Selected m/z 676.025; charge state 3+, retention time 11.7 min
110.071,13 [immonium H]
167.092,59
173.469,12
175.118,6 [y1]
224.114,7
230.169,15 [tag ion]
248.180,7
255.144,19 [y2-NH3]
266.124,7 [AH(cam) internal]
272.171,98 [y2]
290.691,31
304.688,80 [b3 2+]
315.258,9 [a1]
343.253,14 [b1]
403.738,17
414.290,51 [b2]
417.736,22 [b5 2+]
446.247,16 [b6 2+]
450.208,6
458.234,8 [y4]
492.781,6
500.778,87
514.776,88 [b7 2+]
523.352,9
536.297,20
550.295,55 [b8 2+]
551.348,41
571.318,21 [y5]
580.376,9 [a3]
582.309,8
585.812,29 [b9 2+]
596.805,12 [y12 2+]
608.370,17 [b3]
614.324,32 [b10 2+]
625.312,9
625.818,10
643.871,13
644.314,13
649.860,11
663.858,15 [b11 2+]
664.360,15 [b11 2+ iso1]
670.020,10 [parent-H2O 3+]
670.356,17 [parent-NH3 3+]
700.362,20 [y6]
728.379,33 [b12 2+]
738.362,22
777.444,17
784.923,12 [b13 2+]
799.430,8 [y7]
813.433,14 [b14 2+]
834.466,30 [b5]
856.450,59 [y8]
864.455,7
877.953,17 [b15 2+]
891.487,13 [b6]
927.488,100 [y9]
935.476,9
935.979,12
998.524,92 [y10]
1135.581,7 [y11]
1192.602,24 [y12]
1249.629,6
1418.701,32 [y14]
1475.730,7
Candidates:
1) (tmt)-IAH(cam)PEGHAAGVELGEPR - weak
2) (tmt)-IAHPE(cam)GHAAGVELGEPR - very weak
3) (tmt)-IAHPEGH(cam)AAGVELGEPR - very weak
Measured neutral mass: 2025.053 Da

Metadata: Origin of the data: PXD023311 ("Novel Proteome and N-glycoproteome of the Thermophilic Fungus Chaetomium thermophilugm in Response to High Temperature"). The specimen is from Thermochaetoides thermophila. Experimental condition: strain: CGMCC 3.17990; material: mycelium; medium: CCM medium; time: 3 days growth; temperature: 30, 50 and 55 °C mixed in one TMT set; fraction: 7. The proteins had been digested by trypsin. Instrument = Q Exactive Plus; fragmentation = HCD.